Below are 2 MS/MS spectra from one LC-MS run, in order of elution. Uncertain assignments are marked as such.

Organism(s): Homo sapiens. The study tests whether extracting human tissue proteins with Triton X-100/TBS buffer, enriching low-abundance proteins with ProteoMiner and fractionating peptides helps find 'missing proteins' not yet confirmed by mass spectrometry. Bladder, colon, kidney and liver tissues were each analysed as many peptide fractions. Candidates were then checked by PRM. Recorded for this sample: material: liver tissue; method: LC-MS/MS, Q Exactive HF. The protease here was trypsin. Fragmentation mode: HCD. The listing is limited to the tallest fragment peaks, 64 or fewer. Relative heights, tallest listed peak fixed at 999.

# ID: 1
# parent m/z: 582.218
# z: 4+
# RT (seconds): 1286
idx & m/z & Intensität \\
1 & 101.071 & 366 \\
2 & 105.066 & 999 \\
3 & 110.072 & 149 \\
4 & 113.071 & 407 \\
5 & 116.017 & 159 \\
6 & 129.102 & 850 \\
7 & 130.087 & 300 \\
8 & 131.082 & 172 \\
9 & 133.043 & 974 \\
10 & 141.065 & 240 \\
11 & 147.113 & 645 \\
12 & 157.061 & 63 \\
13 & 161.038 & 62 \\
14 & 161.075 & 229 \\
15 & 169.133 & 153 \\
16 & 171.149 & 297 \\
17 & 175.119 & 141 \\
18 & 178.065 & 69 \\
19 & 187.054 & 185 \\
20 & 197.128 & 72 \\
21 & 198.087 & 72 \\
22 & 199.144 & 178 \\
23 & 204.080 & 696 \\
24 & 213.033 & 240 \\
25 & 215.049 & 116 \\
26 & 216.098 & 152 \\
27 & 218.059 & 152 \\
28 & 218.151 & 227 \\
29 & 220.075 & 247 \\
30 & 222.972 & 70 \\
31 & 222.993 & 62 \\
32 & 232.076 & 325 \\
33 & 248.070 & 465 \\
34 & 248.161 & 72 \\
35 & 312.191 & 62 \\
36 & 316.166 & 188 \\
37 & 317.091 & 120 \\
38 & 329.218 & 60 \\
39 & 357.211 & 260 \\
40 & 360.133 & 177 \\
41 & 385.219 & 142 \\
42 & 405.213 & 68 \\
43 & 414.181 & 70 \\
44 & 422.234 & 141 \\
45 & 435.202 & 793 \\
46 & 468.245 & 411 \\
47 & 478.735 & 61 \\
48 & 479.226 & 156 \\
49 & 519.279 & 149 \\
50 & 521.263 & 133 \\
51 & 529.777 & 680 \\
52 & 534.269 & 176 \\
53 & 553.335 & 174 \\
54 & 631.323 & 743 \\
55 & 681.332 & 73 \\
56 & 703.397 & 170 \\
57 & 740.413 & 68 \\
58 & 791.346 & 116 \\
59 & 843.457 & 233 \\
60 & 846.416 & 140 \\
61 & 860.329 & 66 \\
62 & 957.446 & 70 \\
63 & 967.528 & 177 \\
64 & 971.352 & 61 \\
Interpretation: [Carbamyl]-C[Carbamidomethyl]TSC[Carbamidomethyl]KKC[Carbamidomethyl]C[Carbamidomethyl]C[Carbamidomethyl]SC[Carbamidomethyl]C[Carbamidomethyl]PVGC[Carbamidomethyl]AK, 90%
Modified residues: carbamylation on the N-terminus, carbamidomethylation on C1, carbamidomethylation on C4, carbamidomethylation on C7, carbamidomethylation on C8, carbamidomethylation on C9, carbamidomethylation on C11, carbamidomethylation on C12 and carbamidomethylation on C16; Protein match: Metallothionein-1B (MT1B, P07438); Precursor neutral mass: 2324.843 Da
Fragment assignments: y1 147.113; y2 218.151; y4 435.202; y5 534.269; y6 631.323; y6^2 316.166; y1-18 129.102; y1-17 130.087; internal C[Carbamidomethyl]PVG 414.181; immonium C(cam) 133.043

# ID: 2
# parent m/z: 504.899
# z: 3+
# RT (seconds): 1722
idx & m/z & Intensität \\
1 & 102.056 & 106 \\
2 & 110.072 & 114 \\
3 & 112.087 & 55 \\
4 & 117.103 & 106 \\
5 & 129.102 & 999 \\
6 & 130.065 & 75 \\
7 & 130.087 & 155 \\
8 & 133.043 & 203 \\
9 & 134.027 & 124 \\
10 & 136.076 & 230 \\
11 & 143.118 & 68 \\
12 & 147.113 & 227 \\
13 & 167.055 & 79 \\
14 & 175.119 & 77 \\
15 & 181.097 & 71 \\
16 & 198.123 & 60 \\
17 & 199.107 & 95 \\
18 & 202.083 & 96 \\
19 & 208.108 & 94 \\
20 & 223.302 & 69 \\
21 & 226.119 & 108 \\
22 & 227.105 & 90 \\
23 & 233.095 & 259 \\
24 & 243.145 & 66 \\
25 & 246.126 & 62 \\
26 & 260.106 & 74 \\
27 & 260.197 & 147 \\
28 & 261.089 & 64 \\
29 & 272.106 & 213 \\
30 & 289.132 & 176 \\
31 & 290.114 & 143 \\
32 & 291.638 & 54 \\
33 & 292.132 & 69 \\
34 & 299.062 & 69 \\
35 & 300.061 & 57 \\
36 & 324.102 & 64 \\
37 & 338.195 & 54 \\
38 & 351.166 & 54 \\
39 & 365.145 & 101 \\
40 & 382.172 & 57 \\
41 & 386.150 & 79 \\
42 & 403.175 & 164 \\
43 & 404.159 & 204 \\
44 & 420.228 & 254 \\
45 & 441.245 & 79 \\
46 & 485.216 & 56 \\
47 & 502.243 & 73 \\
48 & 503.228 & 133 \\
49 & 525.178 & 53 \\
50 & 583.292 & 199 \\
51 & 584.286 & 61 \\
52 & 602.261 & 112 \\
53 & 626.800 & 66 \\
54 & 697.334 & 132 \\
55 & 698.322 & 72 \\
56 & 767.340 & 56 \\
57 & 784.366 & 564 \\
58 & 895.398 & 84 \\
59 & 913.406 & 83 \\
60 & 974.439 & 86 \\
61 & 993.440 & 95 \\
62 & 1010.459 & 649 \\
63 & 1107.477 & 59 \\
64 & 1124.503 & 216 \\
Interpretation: VC[Carbamidomethyl]KN[Deamidated]PESNYC[Carbamidomethyl]LK, 75%; else VC[Carbamidomethyl]KNPESNYC[Carbamidomethyl]LK at M+1, 20%
A deamidated peptide is hard to tell from a heavier isotope of the unmodified one.
Protein match: All-trans-retinol dehydrogenase [NAD(+)] ADH1B (ADH1B, P00325); Precursor neutral mass: 1511.675 Da
Fragment assignments (first sequence): y1 147.113; y2 260.197; y3 420.228; y4 583.292; y5 697.334; y6 784.366; y7 913.406; y8 1010.459; b2 260.106; b4 503.228; y1-18 129.102; y1-17 130.087; y6-17 767.340; y7-18 895.398; y8-17 993.440; y9-18 1107.477; b4-18 485.216; b5-18^2 291.638; b5-17^2 292.132; internal SNY 365.145; internal C[Carbamidomethyl]KN[Deamidated] 404.159; internal SNYC[Carbamidomethyl] 525.178; immonium E 102.056; immonium C(cam) 133.043; immonium Y 136.076